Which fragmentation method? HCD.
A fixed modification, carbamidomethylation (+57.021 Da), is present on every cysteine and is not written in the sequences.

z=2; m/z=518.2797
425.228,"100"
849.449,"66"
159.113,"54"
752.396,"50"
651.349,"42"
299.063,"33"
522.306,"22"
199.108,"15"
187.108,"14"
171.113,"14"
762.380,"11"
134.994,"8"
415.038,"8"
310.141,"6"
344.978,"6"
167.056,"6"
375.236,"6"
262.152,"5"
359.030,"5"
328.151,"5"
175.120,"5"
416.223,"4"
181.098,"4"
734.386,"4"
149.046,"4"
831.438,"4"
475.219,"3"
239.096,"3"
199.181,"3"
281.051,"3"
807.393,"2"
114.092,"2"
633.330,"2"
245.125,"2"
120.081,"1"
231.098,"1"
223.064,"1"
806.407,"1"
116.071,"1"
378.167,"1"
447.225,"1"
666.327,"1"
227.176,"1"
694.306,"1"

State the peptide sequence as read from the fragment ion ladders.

The precursor at m/z 518.2797, charge 2+, has a neutral mass of 1034.545 Da.

The y series is read from the C-terminus and starts from water plus a proton (19.018):
y1 175.120: +156.102 = R
y2 262.152: +87.032 = S
y3 375.236: +113.084 = L/I
y4 522.306: +147.070 = F
y5 651.349: +129.043 = E
y6 752.396: +101.047 = T
y7 849.449: +97.053 = P
Taking the last y ion from MH+ leaves 186.10 = a gap, perhaps S + V

Result: <186.10>PTEFLSR, incomplete where a mass is shown. I and L are not distinguished.

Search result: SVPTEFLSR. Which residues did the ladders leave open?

The gap of 186.10 is SV, calculated 186.100.
Total: 1034.540 Da calculated, 1034.545 Da from the precursor.

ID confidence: near certain
Ions assigned: 425.23 is y7^2; 849.45 is y7; 159.11 is a2; 752.40 is y6; 651.35 is y5; 522.31 is y4; 199.11 is internal PT; 187.11 is b2; 171.11 is internal PT-CO; 310.14 is internal PTE-H2O; 375.24 is y3; 262.15 is y2; 328.15 is internal PTE; 175.12 is y1; 416.22 is y7-H2O^2; 181.10 is internal PT-H2O; 734.39 is y6-H2O; 831.44 is y7-H2O; 475.22 is internal PTEF; 245.13 is y2-NH3; 120.08 is Imm-F; 231.10 is internal TE; 378.17 is internal TEF